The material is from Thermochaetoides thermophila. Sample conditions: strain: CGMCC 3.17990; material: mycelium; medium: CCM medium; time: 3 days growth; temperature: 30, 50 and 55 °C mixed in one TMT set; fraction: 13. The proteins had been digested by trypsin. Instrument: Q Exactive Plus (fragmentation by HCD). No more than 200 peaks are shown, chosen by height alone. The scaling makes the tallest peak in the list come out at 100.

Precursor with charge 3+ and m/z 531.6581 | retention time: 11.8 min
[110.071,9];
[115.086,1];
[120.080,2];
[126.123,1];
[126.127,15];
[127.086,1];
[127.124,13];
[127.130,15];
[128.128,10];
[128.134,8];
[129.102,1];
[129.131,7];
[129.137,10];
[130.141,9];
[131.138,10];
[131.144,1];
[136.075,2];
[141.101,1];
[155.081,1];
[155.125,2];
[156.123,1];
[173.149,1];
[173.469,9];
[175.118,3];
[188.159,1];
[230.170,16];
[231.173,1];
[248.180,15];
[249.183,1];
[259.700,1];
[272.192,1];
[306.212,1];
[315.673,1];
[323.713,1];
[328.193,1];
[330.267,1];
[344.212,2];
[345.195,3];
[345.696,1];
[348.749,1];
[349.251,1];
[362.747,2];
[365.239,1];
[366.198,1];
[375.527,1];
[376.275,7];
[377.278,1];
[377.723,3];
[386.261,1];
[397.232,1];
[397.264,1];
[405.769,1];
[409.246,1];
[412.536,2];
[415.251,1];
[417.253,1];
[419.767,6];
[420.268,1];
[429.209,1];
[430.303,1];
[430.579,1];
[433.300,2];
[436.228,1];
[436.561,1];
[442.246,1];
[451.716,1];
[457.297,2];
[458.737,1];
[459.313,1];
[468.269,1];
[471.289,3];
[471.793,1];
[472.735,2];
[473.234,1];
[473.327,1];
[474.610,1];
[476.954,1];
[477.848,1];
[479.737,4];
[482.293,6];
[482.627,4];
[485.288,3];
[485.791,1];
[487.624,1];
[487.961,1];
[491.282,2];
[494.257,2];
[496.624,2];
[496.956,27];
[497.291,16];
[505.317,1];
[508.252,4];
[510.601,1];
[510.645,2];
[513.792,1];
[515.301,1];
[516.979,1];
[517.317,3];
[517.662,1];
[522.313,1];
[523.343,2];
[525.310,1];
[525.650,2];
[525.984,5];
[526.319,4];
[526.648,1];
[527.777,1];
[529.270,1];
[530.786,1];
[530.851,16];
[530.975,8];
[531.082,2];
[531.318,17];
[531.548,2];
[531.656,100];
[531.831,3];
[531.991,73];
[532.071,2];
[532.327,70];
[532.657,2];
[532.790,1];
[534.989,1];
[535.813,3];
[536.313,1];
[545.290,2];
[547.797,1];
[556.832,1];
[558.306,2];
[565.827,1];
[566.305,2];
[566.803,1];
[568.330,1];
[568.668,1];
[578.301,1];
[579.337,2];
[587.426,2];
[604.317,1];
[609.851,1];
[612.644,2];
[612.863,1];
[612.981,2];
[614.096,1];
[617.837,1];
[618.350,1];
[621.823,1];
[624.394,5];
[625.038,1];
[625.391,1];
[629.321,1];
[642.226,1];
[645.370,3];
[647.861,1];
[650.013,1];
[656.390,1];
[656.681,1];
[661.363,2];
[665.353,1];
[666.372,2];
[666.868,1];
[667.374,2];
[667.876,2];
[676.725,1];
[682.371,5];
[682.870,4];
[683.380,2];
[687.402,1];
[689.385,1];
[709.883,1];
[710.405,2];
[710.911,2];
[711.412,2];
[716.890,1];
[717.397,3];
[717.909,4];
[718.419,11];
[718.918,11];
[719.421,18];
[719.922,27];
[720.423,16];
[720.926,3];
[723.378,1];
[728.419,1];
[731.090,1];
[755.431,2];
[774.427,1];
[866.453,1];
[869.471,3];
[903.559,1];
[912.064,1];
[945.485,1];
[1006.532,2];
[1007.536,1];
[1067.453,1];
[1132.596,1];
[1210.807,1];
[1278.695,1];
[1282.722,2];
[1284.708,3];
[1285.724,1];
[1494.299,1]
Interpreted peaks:
y1+: 376.275
y2+: 523.343
y3+: 624.394
y4+: 755.431
y5+: 869.471
y6+: 1006.532
b1+: 587.426
b2++: 362.747
b3++: 419.767
b4++: 485.288
b5++: 535.813
precursor-H2O+++: 525.650
precursor-NH3+++: 525.984
precursor+++: 531.656
imm(H): 110.071
imm(F): 120.080
tag ion: 230.170
reporter: 126.123
reporter: 126.127
reporter: 127.124
reporter: 127.130
reporter: 128.128
reporter: 128.134
reporter: 129.131
reporter: 129.137
reporter: 130.141
reporter: 131.138
reporter: 131.144
tag ion 13C: 231.173
y1+ 13C: 377.278
b3++ 13C: 420.268
b4++ 13C: 485.791
precursor-NH3+++ 13C: 526.319
precursor+++ 13C: 531.991
precursor+++ 13C2: 532.327
precursor+++ 13C3: 532.657
b5++ 13C: 536.313
y6+ 13C: 1007.536
Best match: (+229.16)-K(+229.16)HNMTFK(+229.16) (confidence 90%)
PTMs: a TMT 6/10/11-plex tag on the N-terminus, a TMT 6/10/11-plex tag on K1 and a TMT 6/10/11-plex tag on K7 | Error: +3.0 ppm | Share of listed intensity explained: 51% | Bond coverage: 6 of 6 | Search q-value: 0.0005 | Protein match: Trehalase (CTHT_0062430, G0SE50) | Protein positions: 435-441 | Precursor neutral mass: 1591.952 Da | Order taken from the database: none